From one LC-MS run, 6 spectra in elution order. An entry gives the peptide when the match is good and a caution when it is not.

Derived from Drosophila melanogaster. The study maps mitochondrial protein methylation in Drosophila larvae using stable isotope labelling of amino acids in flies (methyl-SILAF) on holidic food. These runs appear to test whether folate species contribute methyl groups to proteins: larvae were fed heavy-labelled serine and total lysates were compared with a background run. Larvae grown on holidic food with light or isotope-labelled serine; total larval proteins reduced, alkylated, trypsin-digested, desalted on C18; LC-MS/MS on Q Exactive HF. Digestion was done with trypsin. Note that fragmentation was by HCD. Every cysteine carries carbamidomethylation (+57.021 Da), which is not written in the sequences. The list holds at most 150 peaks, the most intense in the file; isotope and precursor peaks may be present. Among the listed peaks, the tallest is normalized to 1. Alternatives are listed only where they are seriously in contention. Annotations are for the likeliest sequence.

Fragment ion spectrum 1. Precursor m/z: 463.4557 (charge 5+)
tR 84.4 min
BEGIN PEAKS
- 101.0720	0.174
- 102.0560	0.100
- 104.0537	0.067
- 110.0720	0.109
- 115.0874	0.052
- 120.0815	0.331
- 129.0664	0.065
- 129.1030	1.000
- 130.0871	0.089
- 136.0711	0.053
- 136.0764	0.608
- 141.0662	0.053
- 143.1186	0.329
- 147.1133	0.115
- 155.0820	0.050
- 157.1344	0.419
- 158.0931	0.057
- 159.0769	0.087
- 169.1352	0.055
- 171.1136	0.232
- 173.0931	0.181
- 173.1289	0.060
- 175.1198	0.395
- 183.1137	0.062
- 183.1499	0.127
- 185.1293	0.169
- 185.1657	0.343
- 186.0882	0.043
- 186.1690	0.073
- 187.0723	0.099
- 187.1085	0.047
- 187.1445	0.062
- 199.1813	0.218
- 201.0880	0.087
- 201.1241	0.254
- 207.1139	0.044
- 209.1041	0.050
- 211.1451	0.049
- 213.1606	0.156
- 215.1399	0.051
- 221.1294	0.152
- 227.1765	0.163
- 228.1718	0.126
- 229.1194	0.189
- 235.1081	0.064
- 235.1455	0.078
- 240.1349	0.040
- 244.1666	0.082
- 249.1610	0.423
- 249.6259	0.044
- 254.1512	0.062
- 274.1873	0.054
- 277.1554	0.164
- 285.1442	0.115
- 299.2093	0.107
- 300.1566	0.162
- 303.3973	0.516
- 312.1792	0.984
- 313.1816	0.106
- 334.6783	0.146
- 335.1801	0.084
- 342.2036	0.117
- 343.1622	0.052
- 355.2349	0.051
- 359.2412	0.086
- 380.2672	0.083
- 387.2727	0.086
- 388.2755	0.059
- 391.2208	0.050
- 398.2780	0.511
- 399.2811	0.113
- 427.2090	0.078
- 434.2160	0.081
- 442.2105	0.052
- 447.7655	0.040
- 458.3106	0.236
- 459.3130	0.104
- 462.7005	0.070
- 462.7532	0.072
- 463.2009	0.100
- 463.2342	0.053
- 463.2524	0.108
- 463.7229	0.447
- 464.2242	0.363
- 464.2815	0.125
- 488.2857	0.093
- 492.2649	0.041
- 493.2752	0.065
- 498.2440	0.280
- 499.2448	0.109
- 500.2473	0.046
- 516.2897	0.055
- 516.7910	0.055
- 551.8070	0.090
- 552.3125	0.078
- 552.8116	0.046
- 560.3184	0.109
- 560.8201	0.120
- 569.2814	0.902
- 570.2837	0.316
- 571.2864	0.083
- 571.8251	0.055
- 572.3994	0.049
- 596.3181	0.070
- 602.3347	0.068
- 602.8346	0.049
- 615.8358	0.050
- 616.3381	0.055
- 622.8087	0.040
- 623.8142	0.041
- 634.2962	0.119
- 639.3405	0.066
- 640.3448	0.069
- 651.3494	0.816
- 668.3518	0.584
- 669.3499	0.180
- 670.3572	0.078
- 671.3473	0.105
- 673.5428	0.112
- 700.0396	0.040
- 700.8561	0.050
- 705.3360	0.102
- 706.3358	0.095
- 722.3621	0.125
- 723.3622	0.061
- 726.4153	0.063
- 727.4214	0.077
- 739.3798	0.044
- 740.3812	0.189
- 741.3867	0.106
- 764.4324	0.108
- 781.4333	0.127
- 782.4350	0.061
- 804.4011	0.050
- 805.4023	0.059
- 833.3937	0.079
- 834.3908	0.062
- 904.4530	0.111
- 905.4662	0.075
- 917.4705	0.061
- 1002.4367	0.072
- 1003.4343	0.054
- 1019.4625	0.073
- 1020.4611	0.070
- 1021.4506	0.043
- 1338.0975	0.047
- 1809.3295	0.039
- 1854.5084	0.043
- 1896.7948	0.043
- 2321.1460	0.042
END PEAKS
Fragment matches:
* 175.1198 = y1 +R
* 312.1792 = y2 +H
* 427.2090 = y3 +D
* 498.2440 = y4 +A
* 249.6259 = y4²⁺
* 569.2814 = y5 +A
* 285.1442 = y5²⁺
* 668.3518 = y6 +V
* 334.6783 = y6²⁺
* 781.4333 = y7 +L
* 391.2208 = y7²⁺
* 447.7655 = y8²⁺ +L
* 640.3448 = y12²⁺
* 740.3812 = y14²⁺ +AE
* 671.3473 = y19³⁺
* 171.1136 = b2 +AV
* 299.2093 = b3 +K
* 398.2780 = b4 +V
* 516.2897 = b10²⁺
* 551.8070 = b11²⁺ +A
* 615.8358 = b12²⁺ +Q
* 651.3494 = b13²⁺ +A
* 158.0931 = y1-NH3
* 596.3181 = y11-NH3²⁺
* 380.2672 = b4-H2O
* 143.1186 = a2
* 300.1566 = internal ADL
* 342.2036 = internal DLL
* 355.2349 = internal LVAA
* 434.2160 = internal PQAH
* 634.2962 = internal PQAHAE
* 101.0720 = imm Q
* 102.0560 = imm E
* 110.0720 = imm H
* 313.1816 = y2 13C
* 335.1801 = y6²⁺ 13C
* 399.2811 = b4 13C
* 499.2448 = y4 13C
* 500.2473 = y4 13C2
* 516.7910 = b10²⁺ 13C
* 552.3125 = b11²⁺ 13C
* 552.8116 = b11²⁺ 13C2
* 570.2837 = y5 13C
* 571.2864 = y5 13C2
* 616.3381 = b12²⁺ 13C
* 669.3499 = y6 13C
* 670.3572 = y6 13C2
* 782.4350 = y7 13C
Match: AVKVPQAHAEAQADLLVAADHR picked at isotope +3
Estimated probability: 99%
Could also be: n/a
Bond coverage: 16 of 21

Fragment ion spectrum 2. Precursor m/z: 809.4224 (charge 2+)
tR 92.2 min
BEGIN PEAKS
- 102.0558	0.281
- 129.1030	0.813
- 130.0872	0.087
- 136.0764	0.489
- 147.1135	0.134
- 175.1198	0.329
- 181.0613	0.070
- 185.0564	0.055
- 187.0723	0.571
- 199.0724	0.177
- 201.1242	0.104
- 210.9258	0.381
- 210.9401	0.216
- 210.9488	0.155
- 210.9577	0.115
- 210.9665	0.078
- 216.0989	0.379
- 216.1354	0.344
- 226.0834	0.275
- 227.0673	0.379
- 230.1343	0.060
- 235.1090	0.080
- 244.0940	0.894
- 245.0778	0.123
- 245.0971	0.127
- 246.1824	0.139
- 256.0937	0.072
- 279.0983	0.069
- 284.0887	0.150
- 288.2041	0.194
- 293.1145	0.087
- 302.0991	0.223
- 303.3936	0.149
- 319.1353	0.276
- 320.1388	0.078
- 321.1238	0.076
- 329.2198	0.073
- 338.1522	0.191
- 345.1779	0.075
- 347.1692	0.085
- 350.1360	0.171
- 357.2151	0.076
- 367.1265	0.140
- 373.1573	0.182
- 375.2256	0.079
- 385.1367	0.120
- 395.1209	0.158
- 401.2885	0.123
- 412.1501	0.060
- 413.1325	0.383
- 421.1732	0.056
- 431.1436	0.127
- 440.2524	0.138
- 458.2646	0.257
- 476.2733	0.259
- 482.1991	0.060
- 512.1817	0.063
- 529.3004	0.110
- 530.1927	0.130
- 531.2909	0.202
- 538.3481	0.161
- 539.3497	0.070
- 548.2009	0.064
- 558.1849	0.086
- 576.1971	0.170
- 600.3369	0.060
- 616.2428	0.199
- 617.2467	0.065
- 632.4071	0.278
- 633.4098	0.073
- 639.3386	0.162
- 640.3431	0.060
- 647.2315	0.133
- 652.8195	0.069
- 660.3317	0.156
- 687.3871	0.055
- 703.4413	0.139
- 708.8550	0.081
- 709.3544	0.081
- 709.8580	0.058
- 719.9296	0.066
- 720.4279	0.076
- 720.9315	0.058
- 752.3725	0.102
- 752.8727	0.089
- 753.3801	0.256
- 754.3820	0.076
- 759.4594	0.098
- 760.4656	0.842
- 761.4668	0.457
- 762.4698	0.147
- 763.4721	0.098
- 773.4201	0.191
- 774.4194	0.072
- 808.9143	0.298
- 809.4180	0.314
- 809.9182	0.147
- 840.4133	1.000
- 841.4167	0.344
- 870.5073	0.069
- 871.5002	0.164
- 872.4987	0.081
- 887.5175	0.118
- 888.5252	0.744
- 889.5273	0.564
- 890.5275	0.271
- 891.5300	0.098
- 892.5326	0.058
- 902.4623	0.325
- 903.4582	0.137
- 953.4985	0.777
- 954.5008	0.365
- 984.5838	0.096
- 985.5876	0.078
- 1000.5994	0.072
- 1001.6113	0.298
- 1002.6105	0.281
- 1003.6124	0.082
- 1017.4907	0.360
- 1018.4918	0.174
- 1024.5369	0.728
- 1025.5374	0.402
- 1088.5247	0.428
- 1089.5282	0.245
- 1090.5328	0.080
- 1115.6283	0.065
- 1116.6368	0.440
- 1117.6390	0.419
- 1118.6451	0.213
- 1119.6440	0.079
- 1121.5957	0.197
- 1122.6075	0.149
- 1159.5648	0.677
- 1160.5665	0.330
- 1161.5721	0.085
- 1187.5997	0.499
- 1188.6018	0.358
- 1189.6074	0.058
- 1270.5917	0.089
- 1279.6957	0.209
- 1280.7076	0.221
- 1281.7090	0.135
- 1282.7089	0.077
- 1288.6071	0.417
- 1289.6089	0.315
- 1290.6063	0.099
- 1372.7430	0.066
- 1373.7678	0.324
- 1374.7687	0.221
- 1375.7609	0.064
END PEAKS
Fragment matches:
* 347.1692 = y3 +RGD
* 531.2909 = y5 +AL
* 660.3317 = y6 +E
* 773.4201 = y7 +L
* 902.4623 = y8 +E
* 1017.4907 = y9 +D
* 1088.5247 = y10 +A
* 1159.5648 = y11 +A
* 1288.6071 = y12 +E
* 708.8550 = y13²⁺ +K
* 752.3725 = y14²⁺ +S
* 201.1242 = b2 +IS
* 329.2198 = b3 +K
* 458.2646 = b4 +E
* 529.3004 = b5 +A
* 600.3369 = b6 +A
* 1270.5917 = y12-H2O
* 440.2524 = b4-H2O
* 808.9143 = p²⁺
* 102.0558 = imm E
* 709.3544 = y13²⁺ 13C
* 709.8580 = y13²⁺ 13C2
* 752.8727 = y14²⁺ 13C
* 774.4194 = y7 13C
* 809.4180 = p²⁺ 13C
* 809.9182 = p²⁺ 13C2
* 903.4582 = y8 13C
* 1018.4918 = y9 13C
* 1089.5282 = y10 13C
* 1090.5328 = y10 13C2
* 1160.5665 = y11 13C
* 1161.5721 = y11 13C2
* 1289.6089 = y12 13C
* 1290.6063 = y12 13C2
Match: ISKEAADELEALRGD picked at isotope +1
Estimated probability: 90%
Could also be: n/a
Bond coverage: 11 of 14
Species: Drosophila melanogaster

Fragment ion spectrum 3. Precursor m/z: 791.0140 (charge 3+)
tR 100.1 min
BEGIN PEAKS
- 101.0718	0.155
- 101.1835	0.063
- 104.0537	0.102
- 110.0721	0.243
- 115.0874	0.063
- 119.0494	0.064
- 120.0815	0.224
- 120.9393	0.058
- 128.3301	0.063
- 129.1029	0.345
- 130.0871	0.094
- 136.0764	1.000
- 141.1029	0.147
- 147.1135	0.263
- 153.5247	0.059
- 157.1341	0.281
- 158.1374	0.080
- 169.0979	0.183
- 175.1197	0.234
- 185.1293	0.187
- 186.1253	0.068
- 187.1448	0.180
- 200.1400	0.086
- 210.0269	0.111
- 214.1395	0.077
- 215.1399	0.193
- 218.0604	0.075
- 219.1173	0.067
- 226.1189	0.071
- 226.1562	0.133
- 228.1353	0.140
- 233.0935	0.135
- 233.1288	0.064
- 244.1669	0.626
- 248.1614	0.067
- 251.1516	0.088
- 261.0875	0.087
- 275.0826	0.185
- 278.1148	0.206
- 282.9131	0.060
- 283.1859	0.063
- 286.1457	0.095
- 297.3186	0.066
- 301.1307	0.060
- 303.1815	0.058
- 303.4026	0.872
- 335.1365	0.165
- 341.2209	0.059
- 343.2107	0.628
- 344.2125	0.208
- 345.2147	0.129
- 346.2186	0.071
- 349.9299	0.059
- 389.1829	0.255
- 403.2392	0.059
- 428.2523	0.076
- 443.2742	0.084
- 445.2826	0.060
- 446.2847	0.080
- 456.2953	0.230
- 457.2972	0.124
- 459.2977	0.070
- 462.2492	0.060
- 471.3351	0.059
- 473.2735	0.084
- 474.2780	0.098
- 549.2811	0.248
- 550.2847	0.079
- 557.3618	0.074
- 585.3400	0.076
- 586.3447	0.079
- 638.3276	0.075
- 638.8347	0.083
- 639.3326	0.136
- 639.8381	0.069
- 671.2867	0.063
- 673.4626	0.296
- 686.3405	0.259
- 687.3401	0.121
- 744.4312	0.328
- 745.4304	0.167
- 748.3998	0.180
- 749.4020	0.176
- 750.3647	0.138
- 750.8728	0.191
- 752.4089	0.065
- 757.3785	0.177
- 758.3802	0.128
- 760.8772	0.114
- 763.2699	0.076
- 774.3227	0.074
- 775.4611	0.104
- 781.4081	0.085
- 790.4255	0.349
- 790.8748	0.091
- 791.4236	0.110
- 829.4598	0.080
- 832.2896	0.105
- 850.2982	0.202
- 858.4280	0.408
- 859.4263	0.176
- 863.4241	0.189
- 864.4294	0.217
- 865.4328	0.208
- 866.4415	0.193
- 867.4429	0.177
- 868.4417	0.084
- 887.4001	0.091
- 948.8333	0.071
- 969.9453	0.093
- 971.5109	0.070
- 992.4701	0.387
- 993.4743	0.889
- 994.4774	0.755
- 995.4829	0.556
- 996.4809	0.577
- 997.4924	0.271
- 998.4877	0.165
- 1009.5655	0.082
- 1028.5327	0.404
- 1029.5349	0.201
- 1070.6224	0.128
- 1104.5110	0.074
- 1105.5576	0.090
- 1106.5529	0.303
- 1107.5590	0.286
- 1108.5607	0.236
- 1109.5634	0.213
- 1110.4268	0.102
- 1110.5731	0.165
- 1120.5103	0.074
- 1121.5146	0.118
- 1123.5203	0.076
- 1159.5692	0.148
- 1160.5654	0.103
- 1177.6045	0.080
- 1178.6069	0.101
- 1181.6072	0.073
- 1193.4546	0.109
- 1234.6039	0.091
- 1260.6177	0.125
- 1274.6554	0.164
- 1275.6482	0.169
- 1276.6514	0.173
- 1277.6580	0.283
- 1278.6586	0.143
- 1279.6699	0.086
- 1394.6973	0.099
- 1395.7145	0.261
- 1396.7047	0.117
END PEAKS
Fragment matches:
* 175.1197 = y1 +R
* 462.2492 = y3 +TW
* 549.2811 = y4 +S
* 686.3405 = y5 +H
* 757.3785 = y6 +A
* 858.4280 = y7 +T
* 971.5109 = y8 +L
* 1028.5327 = y9 +G
* 1159.5692 = y10 +M
* 1260.6177 = y11 +T
* 760.8772 = y13²⁺ +PY
* 275.0826 = b2 +NC
* 763.2699 = b6
* 850.2982 = b7 +S
* 1110.4268 = b9 +PY
* 832.2896 = b7-H2O
* 1193.4546 = b10-H2O
* 104.0537 = imm M
* 110.0721 = imm H
* 136.0764 = imm Y
* 550.2847 = y4 13C
* 687.3401 = y5 13C
* 758.3802 = y6 13C
* 859.4263 = y7 13C
* 1029.5349 = y9 13C
* 1160.5654 = y10 13C
Match: NCYHGMSPYTMGLTAHSTWR picked at isotope +1
Estimated probability: 99%
Could also be: n/a
Bond coverage: 13 of 19

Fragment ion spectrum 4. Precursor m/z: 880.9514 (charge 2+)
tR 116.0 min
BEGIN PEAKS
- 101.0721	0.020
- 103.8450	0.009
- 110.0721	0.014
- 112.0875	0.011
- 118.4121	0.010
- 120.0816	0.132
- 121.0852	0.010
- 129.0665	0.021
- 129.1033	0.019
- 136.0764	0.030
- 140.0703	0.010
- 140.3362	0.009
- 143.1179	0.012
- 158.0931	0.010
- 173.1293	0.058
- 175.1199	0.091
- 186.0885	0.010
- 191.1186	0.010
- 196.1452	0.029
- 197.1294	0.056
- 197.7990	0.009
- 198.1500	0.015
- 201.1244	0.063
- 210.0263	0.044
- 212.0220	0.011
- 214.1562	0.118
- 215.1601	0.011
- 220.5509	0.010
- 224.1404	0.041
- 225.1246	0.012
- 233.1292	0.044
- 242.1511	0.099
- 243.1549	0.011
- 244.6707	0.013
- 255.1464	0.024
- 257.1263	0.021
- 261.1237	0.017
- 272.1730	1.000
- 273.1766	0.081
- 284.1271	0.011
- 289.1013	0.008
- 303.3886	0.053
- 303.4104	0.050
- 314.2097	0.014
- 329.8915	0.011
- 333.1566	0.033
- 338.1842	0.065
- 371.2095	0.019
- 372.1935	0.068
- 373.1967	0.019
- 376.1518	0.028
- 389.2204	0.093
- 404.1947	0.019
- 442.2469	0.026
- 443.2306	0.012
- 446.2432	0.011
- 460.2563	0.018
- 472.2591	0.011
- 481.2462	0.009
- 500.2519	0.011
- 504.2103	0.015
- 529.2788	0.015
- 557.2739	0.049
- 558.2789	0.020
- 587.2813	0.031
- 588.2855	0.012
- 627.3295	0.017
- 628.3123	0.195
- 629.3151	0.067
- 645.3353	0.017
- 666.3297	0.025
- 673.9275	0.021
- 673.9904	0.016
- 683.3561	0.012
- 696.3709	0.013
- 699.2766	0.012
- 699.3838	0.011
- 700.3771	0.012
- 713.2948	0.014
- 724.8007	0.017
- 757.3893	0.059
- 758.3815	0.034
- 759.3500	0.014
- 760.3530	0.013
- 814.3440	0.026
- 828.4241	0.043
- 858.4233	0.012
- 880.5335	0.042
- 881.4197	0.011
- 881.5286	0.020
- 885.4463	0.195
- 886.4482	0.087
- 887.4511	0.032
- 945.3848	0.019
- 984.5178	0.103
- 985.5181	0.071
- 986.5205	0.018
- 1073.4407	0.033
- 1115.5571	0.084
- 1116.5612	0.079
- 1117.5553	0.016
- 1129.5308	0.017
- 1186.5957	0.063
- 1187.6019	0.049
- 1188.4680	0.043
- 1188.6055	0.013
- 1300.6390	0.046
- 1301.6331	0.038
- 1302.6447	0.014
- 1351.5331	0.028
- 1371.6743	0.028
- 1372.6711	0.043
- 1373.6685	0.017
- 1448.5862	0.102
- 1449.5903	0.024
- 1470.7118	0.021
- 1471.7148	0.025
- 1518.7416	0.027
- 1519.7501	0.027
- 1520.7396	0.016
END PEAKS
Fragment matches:
* 175.1199 = y1 +R
* 272.1730 = y2 +P
* 587.2813 = y5 +AED
* 757.3893 = y7 +GL
* 828.4241 = y8 +A
* 885.4463 = y9 +G
* 443.2306 = y9²⁺
* 984.5178 = y10 +V
* 1115.5571 = y11 +M
* 1186.5957 = y12 +A
* 1300.6390 = y13 +N
* 1371.6743 = y14 +A
* 1518.7416 = y15 +F
* 242.1511 = b2 +QL
* 389.2204 = b3 +F
* 460.2563 = b4 +A
* 645.3353 = b6 +NA
* 158.0931 = y1-NH3
* 255.1464 = y2-NH3
* 224.1404 = b2-H2O
* 225.1246 = b2-NH3
* 371.2095 = b3-H2O
* 372.1935 = b3-NH3
* 442.2469 = b4-H2O
* 557.2739 = b5-NH3
* 627.3295 = b6-H2O
* 628.3123 = b6-NH3
* 759.3500 = b7-NH3
* 858.4233 = b8-NH3
* 1470.7118 = b15-H2O
* 101.0721 = a1
* 214.1562 = a2
* 129.0665 = internal GA
* 186.0885 = internal AN
* 257.1263 = internal ANA
* 333.1566 = internal FAN
* 404.1947 = internal FANA
* 446.2432 = internal LFAN
* 112.0875 = imm R-NH3
* 120.0816 = imm F
* 121.0852 = imm F 13C
* 215.1601 = a2 13C
* 243.1549 = b2 13C
* 273.1766 = y2 13C
* 373.1967 = b3-NH3 13C
* 558.2789 = b5-NH3 13C
* 588.2855 = y5 13C
* 629.3151 = b6-NH3 13C
* 760.3530 = b7-NH3 13C
* 886.4482 = y9 13C
* 887.4511 = y9 13C2
* 985.5181 = y10 13C
* 986.5205 = y10 13C2
* 1116.5612 = y11 13C
* 1117.5553 = y11 13C2
* 1187.6019 = y12 13C
* 1188.6055 = y12 13C2
* 1301.6331 = y13 13C
* 1302.6447 = y13 13C2
* 1372.6711 = y14 13C
* 1373.6685 = y14 13C2
* 1471.7148 = b15-H2O 13C
* 1519.7501 = y15 13C
Match: QLFANAMVGAGLAEDPR picked at isotope +1
Estimated probability: 99%
Could also be: n/a
Bond coverage: 12 of 16
Species: Drosophila melanogaster

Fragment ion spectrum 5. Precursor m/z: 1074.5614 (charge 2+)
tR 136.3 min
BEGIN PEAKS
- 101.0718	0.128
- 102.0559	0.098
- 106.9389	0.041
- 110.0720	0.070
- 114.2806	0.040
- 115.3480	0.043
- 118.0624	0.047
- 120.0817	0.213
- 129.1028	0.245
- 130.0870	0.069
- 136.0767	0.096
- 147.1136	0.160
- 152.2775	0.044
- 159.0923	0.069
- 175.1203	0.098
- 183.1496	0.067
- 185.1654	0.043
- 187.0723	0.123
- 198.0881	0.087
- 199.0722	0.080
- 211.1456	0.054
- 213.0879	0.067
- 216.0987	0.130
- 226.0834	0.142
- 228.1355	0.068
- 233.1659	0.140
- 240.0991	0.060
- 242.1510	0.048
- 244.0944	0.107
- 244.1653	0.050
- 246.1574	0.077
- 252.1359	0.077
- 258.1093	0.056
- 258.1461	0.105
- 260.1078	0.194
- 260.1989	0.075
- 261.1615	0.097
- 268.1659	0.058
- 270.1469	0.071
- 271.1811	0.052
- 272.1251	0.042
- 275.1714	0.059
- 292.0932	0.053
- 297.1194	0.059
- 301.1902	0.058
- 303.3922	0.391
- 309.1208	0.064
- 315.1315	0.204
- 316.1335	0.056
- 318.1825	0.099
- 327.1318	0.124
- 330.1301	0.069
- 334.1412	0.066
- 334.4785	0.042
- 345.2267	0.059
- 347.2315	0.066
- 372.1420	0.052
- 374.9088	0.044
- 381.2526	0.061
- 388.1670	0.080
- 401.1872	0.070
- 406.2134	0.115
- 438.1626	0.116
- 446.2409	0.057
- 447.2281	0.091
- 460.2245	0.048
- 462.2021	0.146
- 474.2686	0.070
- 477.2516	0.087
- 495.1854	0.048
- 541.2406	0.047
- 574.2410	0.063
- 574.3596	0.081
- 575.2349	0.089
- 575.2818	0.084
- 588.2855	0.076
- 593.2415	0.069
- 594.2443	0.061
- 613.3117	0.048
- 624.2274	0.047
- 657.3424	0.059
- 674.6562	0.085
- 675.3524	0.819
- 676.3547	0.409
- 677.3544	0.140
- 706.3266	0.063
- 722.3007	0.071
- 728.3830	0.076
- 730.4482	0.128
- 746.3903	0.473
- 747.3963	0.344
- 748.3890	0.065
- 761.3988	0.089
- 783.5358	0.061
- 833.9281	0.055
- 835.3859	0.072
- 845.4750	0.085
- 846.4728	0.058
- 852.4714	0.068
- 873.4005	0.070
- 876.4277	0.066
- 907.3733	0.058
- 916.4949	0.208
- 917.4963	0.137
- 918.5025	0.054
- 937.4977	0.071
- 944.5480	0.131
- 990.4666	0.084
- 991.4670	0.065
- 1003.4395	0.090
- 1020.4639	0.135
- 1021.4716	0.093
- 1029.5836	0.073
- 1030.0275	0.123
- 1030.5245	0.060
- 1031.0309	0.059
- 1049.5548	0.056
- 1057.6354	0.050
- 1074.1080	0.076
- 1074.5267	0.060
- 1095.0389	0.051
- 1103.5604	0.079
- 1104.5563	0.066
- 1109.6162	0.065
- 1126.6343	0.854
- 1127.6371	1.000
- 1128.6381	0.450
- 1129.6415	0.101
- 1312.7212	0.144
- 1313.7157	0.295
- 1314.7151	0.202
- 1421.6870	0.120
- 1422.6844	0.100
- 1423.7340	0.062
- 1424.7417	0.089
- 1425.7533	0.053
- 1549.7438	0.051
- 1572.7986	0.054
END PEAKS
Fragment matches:
* 147.1136 = y1 +K
* 275.1714 = y2 +Q
* 406.2134 = y3 +M
* 477.2516 = y4 +A
* 675.3524 = y6 +PT
* 746.3903 = y7 +A
* 916.4949 = y9 +GI
* 1029.5836 = y10 +L
* 1126.6343 = y11 +P
* 1312.7212 = y12 +W
* 261.1615 = b2 +IF
* 318.1825 = b3 +G
* 447.2281 = b4 +E
* 575.2818 = b5 +Q
* 706.3266 = b6 +M
* 1020.4639 = b8 +QW
* 129.1028 = y1-H2O
* 130.0870 = y1-NH3
* 258.1461 = y2-NH3
* 460.2245 = y4-NH3
* 657.3424 = y6-H2O
* 728.3830 = y7-H2O
* 1109.6162 = y11-NH3
* 1423.7340 = y13-NH3
* 1003.4395 = b8-NH3
* 233.1659 = a2
* 242.1510 = internal GIA
* 252.1359 = internal APT-H2O
* 268.1659 = internal PLG
* 270.1469 = internal APT
* 297.1194 = internal GEQ-H2O
* 315.1315 = internal GEQ
* 316.1335 = internal FGE-H2O
* 334.1412 = internal FGE
* 381.2526 = internal PLGI
* 388.1670 = internal QMQ
* 401.1872 = internal PTAM
* 462.2021 = internal FGEQ
* 101.0718 = imm Q
* 102.0559 = imm E
* 120.0817 = imm F
* 159.0923 = imm W
* 676.3547 = y6 13C
* 677.3544 = y6 13C2
* 747.3963 = y7 13C
* 917.4963 = y9 13C
* 918.5025 = y9 13C2
* 1021.4716 = b8 13C
* 1127.6371 = y11 13C
* 1128.6381 = y11 13C2
* 1129.6415 = y11 13C3
* 1313.7157 = y12 13C
* 1314.7151 = y12 13C2
* 1424.7417 = y13-NH3 13C
* 1425.7533 = y13-NH3 13C2
Match: IFGEQMQWPLGIAPTAMQK picked at isotope +2
Estimated probability: 90%
Could also be: n/a
Bond coverage: 15 of 18

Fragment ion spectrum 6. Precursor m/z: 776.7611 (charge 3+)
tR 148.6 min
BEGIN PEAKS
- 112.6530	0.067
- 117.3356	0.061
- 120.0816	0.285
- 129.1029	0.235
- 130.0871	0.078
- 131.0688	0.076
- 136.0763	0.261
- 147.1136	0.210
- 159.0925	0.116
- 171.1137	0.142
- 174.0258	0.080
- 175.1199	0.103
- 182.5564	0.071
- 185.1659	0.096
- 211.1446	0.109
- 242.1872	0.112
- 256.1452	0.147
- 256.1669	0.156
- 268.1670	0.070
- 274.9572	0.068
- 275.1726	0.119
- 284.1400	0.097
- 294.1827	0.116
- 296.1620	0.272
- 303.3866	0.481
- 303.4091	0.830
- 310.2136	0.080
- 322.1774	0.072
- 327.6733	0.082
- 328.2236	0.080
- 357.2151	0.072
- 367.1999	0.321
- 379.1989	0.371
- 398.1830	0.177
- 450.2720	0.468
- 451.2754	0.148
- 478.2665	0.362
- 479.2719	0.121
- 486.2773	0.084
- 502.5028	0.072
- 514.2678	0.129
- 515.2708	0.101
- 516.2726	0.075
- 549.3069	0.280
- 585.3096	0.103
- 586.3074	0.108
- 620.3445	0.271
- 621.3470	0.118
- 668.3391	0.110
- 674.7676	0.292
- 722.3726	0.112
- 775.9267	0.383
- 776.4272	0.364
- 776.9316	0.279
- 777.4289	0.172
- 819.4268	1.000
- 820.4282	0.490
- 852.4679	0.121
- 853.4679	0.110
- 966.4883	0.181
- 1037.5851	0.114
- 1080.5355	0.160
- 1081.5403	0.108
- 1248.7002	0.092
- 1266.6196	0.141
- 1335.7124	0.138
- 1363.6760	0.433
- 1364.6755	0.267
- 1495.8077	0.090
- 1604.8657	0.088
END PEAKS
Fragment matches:
* 175.1199 = y1 +R
* 722.3726 = y6
* 819.4268 = y7 +P
* 966.4883 = y8 +F
* 1080.5355 = y9 +N
* 1266.6196 = y10 +W
* 1363.6760 = y11 +P
* 322.1774 = b3-NH3
* 379.1989 = b4-NH3
* 478.2665 = b5-NH3
* 549.3069 = b6-NH3
* 620.3445 = b7-NH3
* 776.4272 = p³⁺
* 256.1669 = internal AAL
* 268.1670 = internal PIG
* 310.2136 = internal LIT-H2O
* 328.2236 = internal LIT
* 398.1830 = internal PWN
* 120.0816 = imm F
* 159.0925 = imm W
* 479.2719 = b5-NH3 13C
* 621.3470 = b7-NH3 13C
* 820.4282 = y7 13C
* 1081.5403 = y9 13C
* 1364.6755 = y11 13C
Match: QPIGVAALITPWNFPMAMITR picked at isotope +1
Estimated probability: 80%
Could also be: Q(+0.98)PIGVAALITPWNFPMAMITR, probability 5%
The extra dalton could be deamidation or an isotope peak.
Species: Drosophila melanogaster